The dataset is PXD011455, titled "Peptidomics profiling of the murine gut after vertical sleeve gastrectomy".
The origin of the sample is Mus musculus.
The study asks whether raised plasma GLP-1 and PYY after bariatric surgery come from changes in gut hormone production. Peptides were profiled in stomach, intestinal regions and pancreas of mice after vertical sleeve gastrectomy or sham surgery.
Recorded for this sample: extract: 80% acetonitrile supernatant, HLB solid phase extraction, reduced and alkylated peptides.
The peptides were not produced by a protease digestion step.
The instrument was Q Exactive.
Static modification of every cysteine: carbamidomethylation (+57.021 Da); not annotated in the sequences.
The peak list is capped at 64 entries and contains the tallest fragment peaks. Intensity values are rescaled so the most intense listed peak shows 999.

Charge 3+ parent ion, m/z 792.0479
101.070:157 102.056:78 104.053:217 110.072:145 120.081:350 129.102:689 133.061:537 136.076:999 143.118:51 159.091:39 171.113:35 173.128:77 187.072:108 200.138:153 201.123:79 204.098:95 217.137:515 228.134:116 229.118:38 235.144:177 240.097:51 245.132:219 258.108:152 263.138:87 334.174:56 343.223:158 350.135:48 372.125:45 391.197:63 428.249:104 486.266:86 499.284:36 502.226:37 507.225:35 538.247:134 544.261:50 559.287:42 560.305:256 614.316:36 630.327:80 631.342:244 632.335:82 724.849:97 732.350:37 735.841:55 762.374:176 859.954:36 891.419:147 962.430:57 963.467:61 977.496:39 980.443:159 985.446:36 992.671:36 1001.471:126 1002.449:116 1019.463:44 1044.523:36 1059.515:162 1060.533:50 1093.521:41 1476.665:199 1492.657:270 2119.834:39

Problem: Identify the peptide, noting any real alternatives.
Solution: MLFDSESIGIYVQEMAKLDAN
Estimated probability: 0.99

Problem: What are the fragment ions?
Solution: 136.076 (immonium Y), 133.061 (y1), 217.137 (a2), 120.081 (immonium F), 560.305 (y5), 631.342 (y6), 245.132 (b2), 104.053 (immonium M), 235.144 (int(YV-CO)), 762.374 (y7), 980.443 (b9), 101.070 (immonium Q), 200.138 (int(AK)), 258.108 (int(QE)), 891.419 (y8), 1001.471 (y9-H2O), 1002.449 (y9-NH3), 228.134 (int(VQ)), 187.072 (y2-NH3), 428.249 (int(AKLD)), 204.098 (y2), 263.138 (int(YV)), 201.123 (int(SI)), 102.056 (immonium E), 173.128 (int(SI-CO)), 391.197 (int(YVQ)), 963.467 (b17-NH3^2), 962.430 (b9-H2O), 334.174 (int(GIY)), 143.118 (int(IG-CO)), 240.097 (int(QE-H2O)), 350.135 (int(FDS)), 1093.521 (b10), 229.118 (int(LD)), 614.316 (y6-NH3), 171.113 (int(IG)), 507.225 (b4)

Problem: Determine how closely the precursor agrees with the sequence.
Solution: Taking 792.0484 as the calculated m/z, the error equals -0.6 ppm.

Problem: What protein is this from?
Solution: Core histone macro-H2A.1 (Macroh2a1, Q9QZQ8), residues 349 to 369.